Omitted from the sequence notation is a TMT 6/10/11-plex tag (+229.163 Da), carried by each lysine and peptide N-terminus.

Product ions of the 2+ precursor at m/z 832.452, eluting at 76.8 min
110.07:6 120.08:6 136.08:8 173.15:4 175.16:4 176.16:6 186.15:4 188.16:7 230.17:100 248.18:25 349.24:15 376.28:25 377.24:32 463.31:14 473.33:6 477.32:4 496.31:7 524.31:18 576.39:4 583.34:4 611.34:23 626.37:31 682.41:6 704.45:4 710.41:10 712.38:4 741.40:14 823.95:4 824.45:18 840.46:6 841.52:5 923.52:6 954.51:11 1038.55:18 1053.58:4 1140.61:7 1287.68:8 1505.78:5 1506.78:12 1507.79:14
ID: FFSVNVDYSK, confident
Elemental formula: C73[13C]8H120N14[15N]2O21
Monoisotopic mass: 1662.9023 Da
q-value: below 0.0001
Measured neutral mass: 1662.889 Da
Peak labels: 376.28 = y1 +K; 463.31 = y2 +S; 626.37 = y3 +Y; 741.40 = y4 +D; 840.46 = y5 +V; 954.51 = y6 +N; 1053.58 = y7 +V; 1140.61 = y8 +S; 1287.68 = y9 +F; 377.24 = b1 +F; 524.31 = b2 +F; 611.34 = b3 +S; 710.41 = b4 +V; 824.45 = b5 +N; 923.52 = b6 +V; 1038.55 = b7 +D; 349.24 = a1; 496.31 = a2; 583.34 = a3; 682.41 = a4; 823.95 = precursor-NH3 2+; 120.08 = Imm-F; 136.08 = Imm-Y; 230.17 = cleaved tag

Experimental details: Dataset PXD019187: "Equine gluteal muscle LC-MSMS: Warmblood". Sample from Equus caballus. Recorded for this sample: strain: Warmblood; material: gluteus medius muscle; mixed groups: myofibrillar myopathy and control horses in one TMT10 set; extract: RIPA buffer protein extract, tryptic peptides. Protein cleavage by trypsin. Instrument used: Q Exactive HF.